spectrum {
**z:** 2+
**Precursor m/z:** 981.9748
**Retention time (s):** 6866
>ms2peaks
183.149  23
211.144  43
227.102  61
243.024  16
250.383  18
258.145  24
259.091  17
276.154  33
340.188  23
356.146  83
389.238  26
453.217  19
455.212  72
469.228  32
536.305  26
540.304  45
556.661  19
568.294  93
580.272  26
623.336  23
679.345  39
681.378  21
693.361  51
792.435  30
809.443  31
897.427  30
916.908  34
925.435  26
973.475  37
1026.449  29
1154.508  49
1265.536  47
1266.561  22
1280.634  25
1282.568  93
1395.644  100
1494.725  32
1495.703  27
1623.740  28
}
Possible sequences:
1. SPHFVHPEM[Oxidation]TVLDFYK (weak, 60%)
Interpreted peaks:
m/z 1395.644: y11
m/z 1494.725: y12
m/z 469.228: b4
m/z 568.294: b5
m/z 973.475: precursor-NH3++

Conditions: The origin of the sample is Aquifex aeolicus. Experimental condition: strain: VF5; material: cells; medium: SME mineral medium with thiosulfate under H2/CO2; time: late exponential phase; extract: total protein extract (5% SDS), S-Trap digestion. Enzyme: trypsin. The mass spectrometer used was Q Exactive, with HCD as the fragmentation method.